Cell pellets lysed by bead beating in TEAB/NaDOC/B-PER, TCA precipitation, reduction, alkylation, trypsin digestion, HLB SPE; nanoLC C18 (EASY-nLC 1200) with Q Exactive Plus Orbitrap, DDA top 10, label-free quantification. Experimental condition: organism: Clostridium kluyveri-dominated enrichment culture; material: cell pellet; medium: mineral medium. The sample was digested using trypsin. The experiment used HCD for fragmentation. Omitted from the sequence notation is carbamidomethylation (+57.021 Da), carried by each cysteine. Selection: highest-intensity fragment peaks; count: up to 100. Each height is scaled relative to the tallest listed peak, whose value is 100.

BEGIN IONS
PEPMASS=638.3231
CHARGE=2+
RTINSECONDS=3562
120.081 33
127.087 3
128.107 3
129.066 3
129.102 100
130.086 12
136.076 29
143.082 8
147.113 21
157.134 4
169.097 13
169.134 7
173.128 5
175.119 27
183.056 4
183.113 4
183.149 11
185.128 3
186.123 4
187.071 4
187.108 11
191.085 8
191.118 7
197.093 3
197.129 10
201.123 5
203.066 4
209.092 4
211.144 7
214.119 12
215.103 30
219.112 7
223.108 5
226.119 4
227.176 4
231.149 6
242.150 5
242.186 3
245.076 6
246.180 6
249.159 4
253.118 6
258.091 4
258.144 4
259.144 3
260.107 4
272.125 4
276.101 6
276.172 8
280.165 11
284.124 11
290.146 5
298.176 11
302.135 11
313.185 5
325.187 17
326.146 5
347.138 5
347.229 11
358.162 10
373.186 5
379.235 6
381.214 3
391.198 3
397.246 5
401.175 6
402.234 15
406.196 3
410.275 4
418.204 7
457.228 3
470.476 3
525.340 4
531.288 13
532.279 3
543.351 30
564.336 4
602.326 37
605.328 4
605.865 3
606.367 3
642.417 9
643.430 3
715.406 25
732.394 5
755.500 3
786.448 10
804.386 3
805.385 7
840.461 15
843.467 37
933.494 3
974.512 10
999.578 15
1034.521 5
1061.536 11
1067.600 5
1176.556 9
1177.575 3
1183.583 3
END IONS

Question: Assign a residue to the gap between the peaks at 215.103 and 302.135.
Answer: The separation is 87.032, consistent with serine (S) at residue mass 87.032.

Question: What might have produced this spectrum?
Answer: VDSMGAIALQDR - 99%

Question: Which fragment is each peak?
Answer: y1 = 175.12, a2 = 187.11, b2-H2O = 197.09, b2 = 215.10, GAI internal = 242.15, SMG-H2O internal = 258.09, MGA internal = 260.11, SMG internal = 276.10, b3-H2O = 284.12, y2 = 290.15, b3 = 302.14, ALQ internal = 313.19, SMGA internal = 347.14, y3-NH3 = 401.18, y3 = 418.20, y4 = 531.29, y5 = 602.33, y6 = 715.41, y7 = 786.45, y8 = 843.47, y9 = 974.51, y10 = 1061.54, y11 = 1176.56

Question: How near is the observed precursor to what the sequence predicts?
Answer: The calculated m/z comes out at 638.3217, for an error of +2.2 ppm.

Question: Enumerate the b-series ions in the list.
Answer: b2 and b3.

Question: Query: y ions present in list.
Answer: y1, y2, y3, y4, y5, y6, y7, y8, y9, y10 and y11.